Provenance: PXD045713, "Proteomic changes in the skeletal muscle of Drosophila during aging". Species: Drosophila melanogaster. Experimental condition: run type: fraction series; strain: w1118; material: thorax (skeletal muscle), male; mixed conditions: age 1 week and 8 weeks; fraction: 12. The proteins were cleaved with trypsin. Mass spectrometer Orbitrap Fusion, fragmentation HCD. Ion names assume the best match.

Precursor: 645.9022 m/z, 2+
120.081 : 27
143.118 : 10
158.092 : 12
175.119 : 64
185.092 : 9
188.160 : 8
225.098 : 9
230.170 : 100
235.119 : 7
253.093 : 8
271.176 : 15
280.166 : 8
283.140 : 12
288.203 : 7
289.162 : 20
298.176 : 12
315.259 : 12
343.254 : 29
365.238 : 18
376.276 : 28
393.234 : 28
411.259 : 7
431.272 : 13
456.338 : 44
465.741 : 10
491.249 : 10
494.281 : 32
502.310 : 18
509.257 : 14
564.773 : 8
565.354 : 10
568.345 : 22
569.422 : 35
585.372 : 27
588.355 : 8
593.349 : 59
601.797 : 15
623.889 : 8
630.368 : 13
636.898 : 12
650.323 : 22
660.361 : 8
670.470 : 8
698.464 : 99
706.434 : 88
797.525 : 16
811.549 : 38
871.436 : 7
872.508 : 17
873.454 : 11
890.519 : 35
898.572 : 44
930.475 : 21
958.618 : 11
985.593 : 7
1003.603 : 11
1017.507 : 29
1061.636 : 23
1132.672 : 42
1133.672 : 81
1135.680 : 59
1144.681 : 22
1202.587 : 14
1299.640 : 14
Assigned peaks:
158.09: y1-NH3
175.12: y1
185.09: internal PS
230.17: whole tag
271.18: y2-NH3
280.17: internal LPS-H2O
288.20: y2
298.18: internal LPS
365.24: a1
393.23: b1
411.26: internal TVLP
494.28: b2
565.35: a3
568.35: y5-NH3
585.37: y5
593.35: b3
636.90: precursor-H2O(2+)
706.43: b4
797.53: y7
872.51: b6-H2O
890.52: b6
898.57: y8
985.59: b7-H2O
1003.60: b7
Candidate sequences:
1) [TMT6plex]-YTVLPSILR 99%
Formula: C58[13C]4H104N13[15N]O15 | Monoisotopic mass: 1289.7910 Da | Cleavages seen: 7 of 8 | Protein match: RH23112p (JhI-26, Q8IGH1) | Residues: 29-37 | Precursor neutral mass: 1289.790 Da